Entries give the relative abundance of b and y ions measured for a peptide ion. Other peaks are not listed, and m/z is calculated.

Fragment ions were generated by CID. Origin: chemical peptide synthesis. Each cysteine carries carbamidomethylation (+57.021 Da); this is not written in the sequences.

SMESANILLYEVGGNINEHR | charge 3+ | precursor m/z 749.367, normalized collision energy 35
219.08 16 b2
221.11 1 y3(2+)
312.18 5 y2
348.12 12 b3
420.21 3 y7(2+)
435.15 6 b4
448.72 6 y8(2+)
498.25 8 y9(2+)
506.19 3 b5
555.26 2 y4
562.78 8 y10(2+)
620.23 6 b6
644.31 33 y11(2+)
668.35 6 y5
700.85 29 y12(2+)
733.32 23 b7
757.39 34 y13(2+)
782.39 1 y6
813.93 29 y14(2+)
839.41 5 y7
846.40 9 b8
870.96 107 y15(2+)
896.43 10 y8
906.47 87 y16(2+)
949.99 352 y17(2+)
959.49 4 b9
995.50 3 y9
1014.51 999 y18(2+)
1036.49 3 b19(2+)
1122.55 1 b10
1124.54 3 y10
1251.59 1 b11
1287.61 1 y11
1400.69 1 y12
1407.68 1 b13

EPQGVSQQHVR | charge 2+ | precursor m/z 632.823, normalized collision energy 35
227.10 2 b2
274.19 144 y2
334.19 2 y5(2+)
355.16 25 b3
377.70 7 y6(2+)
411.25 220 y3
412.18 54 b4
427.24 14 y7(2+)
455.75 88 y8(2+)
496.23 17 b9(2+)
511.25 496 b5
519.78 282 y9(2+)
539.30 197 y4
568.30 602 y10(2+)
598.28 34 b6
667.36 135 y5
726.34 24 b7
754.40 999 y6
853.46 42 y7
854.40 60 b8
910.49 178 y8
991.46 39 b9
1038.54 18 y9
1090.53 90 b10
1135.60 5 y10

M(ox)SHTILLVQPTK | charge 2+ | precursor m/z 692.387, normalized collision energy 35
235.07 51 b2
248.16 80 y2
343.22 15 y6(2+)
345.21 528 y3
350.18 34 b6(2+)
372.13 107 b3
406.72 42 b7(2+)
456.25 303 b8(2+)
456.30 303 y8(2+)
473.18 244 b4
473.27 244 y4
520.28 20 b9(2+)
572.34 344 y5
575.35 999 y10(2+)
586.27 245 b5
619.33 114 b11(2+)
685.42 334 y6
699.35 108 b6
798.51 619 y7
812.43 320 b7
911.50 900 b8
911.59 900 y8
1012.64 487 y9
1039.56 446 b9
1136.61 12 b10
1149.70 126 y10
1236.73 125 y11
1237.66 138 b11

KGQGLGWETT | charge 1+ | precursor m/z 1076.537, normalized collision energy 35
314.18 10 b3
350.16 3 y3
371.20 22 b4
484.29 243 b5
536.24 60 y4
541.31 127 b6
593.26 20 y5
706.34 28 y6
727.39 558 b7
763.36 186 y7
856.43 924 b8
891.42 116 y8
948.44 418 y9
957.48 999 b9

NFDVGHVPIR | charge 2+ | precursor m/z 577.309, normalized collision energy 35
175.12 86 y1
262.12 289 b2
288.20 80 y2
311.20 64 y5(2+)
339.71 67 y6(2+)
377.15 337 b3
385.19 999 b7(2+)
385.26 999 y3
389.24 261 y7(2+)
446.75 396 y8(2+)
476.21 103 b4
484.32 369 y4
490.25 30 b9(2+)
520.29 261 y9(2+)
533.24 149 b5
621.38 334 y5
670.29 247 b6
678.40 835 y6
769.36 609 b7
777.47 320 y7
866.42 53 b8
892.50 304 y8
979.50 78 b9
1039.57 1 y9

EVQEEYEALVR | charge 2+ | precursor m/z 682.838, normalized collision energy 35
229.12 20 b2
274.19 433 y2
357.18 73 b3
375.71 6 y6(2+)
387.27 492 y3
440.23 6 y7(2+)
458.31 521 y4
486.22 68 b4
504.75 13 y8(2+)
568.78 898 y9(2+)
587.35 578 y5
615.26 134 b5
618.32 25 y10(2+)
750.41 999 y6
778.33 100 b6
879.46 570 y7
907.37 145 b7
978.41 146 b8
1008.50 716 y8
1091.49 259 b9
1136.56 181 y9
1190.56 288 b10

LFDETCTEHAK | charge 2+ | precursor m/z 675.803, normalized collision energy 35
218.15 45 y2
261.16 127 b2
293.15 2 y5(2+)
355.21 123 y3
373.17 17 y6(2+)
376.19 197 b3
423.69 51 y7(2+)
484.25 113 y4
488.21 49 y8(2+)
505.23 89 b4
545.73 656 y9(2+)
567.23 20 b9(2+)
585.30 184 y5
602.75 5 b10(2+)
606.28 64 b5
619.26 504 y10(2+)
745.33 438 y6
766.31 24 b6
846.38 642 y7
867.36 16 b7
975.42 333 y8
996.40 37 b8
1090.45 999 y9
1133.46 163 b9
1204.49 157 b10
1237.52 31 y10

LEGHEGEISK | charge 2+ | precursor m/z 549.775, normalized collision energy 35
234.14 98 y2
243.13 102 b2
267.15 5 y5(2+)
283.63 2 b5(2+)
300.16 19 b3
312.14 1 b6(2+)
331.67 1 y6(2+)
347.23 123 y3
400.20 144 y7(2+)
428.71 999 y8(2+)
433.21 3 b8(2+)
437.21 97 b4
476.27 22 y4
476.72 22 b9(2+)
493.23 273 y9(2+)
533.29 291 y5
566.26 105 b5
623.28 36 b6
662.34 322 y6
752.32 166 b7
799.39 81 y7
856.42 554 y8
865.41 200 b8
952.44 101 b9
985.46 44 y9

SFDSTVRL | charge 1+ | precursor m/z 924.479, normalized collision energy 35
288.20 7 y2
350.13 24 b3
387.27 17 y3
437.17 7 b4
488.32 16 y4
538.21 14 b5
575.35 999 y5
637.28 13 b6
690.38 42 y6
793.38 186 b7
837.45 7 y7